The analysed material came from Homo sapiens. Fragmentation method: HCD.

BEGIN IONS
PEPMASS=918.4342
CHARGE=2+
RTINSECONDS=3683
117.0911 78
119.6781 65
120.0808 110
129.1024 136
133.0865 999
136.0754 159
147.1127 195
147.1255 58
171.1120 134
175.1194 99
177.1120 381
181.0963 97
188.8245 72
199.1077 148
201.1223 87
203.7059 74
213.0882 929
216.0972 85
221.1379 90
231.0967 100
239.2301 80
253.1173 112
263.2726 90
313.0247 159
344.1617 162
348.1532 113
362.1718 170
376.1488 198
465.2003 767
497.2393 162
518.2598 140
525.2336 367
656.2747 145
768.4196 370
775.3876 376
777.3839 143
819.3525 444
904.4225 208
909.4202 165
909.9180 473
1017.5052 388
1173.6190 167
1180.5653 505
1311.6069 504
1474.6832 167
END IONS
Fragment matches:
147.1127	y1
518.2598	y4
775.3876	y6
904.4225	y7
1017.5052	y8
1180.5653	y9
1311.6069	y10
1474.6832	y11
199.1077	b2
362.1718	b3
525.2336	b4
656.2747	b5
819.3525	b6
129.1024	y1-H2O
181.0963	b2-H2O
344.1617	b3-H2O
171.1120	a2
497.2393	a4
909.4202	parent-H2O^2+
909.9180	parent-NH3^2+
136.0754	Y immonium
Leading candidate: PTYYMYLEKEENQK
Match probability: 0.99
PTMs: none; Chemical formula: C83H122N18O27S; Matched intensity: 49%; From protein: Tubby-related protein 3 (TULP3, O75386); Protein positions: 219-232; Neutral mass: 1834.854 Da; Residues the ladder does not order: P1-T2, K9-E10, E11-Q13